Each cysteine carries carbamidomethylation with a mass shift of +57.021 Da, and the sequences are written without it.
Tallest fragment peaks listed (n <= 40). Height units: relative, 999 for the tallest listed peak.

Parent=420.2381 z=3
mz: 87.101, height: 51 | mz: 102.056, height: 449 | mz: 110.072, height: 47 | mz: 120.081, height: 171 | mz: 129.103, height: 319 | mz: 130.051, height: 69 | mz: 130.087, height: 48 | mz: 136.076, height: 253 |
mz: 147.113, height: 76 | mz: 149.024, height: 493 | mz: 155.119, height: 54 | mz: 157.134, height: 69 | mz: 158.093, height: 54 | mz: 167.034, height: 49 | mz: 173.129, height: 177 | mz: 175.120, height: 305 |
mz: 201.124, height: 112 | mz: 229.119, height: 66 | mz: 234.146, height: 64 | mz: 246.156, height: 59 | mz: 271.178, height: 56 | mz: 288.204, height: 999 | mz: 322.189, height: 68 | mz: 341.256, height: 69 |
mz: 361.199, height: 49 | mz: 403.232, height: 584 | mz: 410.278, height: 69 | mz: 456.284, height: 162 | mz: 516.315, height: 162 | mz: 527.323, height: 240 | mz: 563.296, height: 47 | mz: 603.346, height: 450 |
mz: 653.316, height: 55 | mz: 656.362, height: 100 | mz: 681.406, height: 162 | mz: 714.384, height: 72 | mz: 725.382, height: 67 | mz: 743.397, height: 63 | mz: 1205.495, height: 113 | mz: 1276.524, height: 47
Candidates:
  KVIDAESLDLR (prob. 0.99)
Elemental formula: C54H95N15O19
Intensity explained: 63%
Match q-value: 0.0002
Residues the ladder does not order: K1-I3
Marked peaks:
immonium E	102.056
y1-NH3+	158.093
internal-SL-CO	173.129
y1+	175.120
internal-SL	201.124
internal-ID	229.119
y2-NH3+	271.178
y2+	288.204
b3+	341.256
y3+	403.232
b4+	456.284
y4+	516.315
b5+	527.323
y5+	603.346
b6+	656.362
y6-H2O+	714.384
b7-H2O+	725.382
b7+	743.397

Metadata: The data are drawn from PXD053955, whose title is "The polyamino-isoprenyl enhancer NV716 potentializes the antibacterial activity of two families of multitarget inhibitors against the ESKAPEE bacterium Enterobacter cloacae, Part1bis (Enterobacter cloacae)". Organism of origin: Enterobacter cloacae. Experimental condition: strain: ATCC 23355; material: cell lysate; extract: streptavidin enrichment of click-labelled proteins. Protease used: trypsin. Instrument of acquisition: Q Exactive Plus. Note that fragments of known charge are reported as if singly charged.